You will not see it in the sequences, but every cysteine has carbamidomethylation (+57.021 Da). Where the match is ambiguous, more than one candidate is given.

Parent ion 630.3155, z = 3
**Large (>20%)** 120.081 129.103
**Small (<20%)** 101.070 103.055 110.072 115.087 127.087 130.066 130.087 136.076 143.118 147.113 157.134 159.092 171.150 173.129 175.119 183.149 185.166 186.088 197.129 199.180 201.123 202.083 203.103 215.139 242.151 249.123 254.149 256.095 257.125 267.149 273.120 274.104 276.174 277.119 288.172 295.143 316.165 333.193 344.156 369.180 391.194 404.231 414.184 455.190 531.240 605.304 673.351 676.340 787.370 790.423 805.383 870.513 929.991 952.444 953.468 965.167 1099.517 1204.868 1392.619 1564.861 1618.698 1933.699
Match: FKDGTLQFFEASNAWK (near certain, 99%)
Mods: none; Calculated monoisotopic mass: 1887.9155 Da; Mass error: +4.8 ppm; Explained intensity: 74%; Bonds covered: 10 of 15; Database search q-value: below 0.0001; Observed mass: 1887.925 Da; Order not shown by the fragments: F1-K2, G4-Q7, S12-N13
Interpreted peaks: 147.113 -> y1, 333.193 -> y2, 404.231 -> y3, 605.304 -> y5, 676.340 -> y6, 805.383 -> y7, 952.444 -> y8, 1099.517 -> y9, 276.174 -> b2, 391.194 -> b3, 790.423 -> b7, 129.103 -> y1-H2O, 130.087 -> y1-NH3, 316.165 -> y2-NH3, 787.370 -> y7-H2O, 186.088 -> internal NA, 197.129 -> internal TL-H2O, 202.083 -> internal SN, 215.139 -> internal TL, 242.151 -> internal LQ, 249.123 -> internal FE-CO, 256.095 -> internal DGT-H2O, 267.149 -> internal FF-CO, 273.120 -> internal ASN, 274.104 -> internal DGT, 277.119 -> internal FE, 295.143 -> internal FF, 344.156 -> internal ASNA, 101.070 -> immonium Q, 120.081 -> immonium F, 159.092 -> immonium W

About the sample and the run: Sample details: material: cell pellet. The digest was prepared with trypsin. The mass spectrometer used for acquisition was Q Exactive.